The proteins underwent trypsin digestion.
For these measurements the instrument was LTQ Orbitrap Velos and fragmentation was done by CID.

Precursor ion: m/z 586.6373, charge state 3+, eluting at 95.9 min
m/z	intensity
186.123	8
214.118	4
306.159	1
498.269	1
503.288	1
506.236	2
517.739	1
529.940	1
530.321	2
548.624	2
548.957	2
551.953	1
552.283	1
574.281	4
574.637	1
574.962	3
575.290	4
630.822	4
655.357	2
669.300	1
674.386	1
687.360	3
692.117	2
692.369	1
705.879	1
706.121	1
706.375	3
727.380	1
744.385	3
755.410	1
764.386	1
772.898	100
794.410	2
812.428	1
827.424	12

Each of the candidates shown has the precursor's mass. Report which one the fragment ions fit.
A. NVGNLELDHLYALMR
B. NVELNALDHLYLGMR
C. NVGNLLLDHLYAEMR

C, which is NVGNLLLDHLYAEMR. b and y ions matched to peaks: 7 for A, 3 for B and 11 for C.

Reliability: secure, 99%
Labelled peaks:
  306.159 y2 +MR
  506.236 y4 +AE
  669.300 y5 +Y
  517.739 y8^2+ +DHL
  574.281 y9^2+ +L
  630.822 y10^2+ +L
  687.360 y11^2+ +L
  744.385 y12^2+ +N
  772.898 y13^2+ +G
  548.624 y14^3+ +V
  214.118 b2 +NV
  498.269 b5 +GNL
  186.123 a2
  548.957 y14^3+ iso1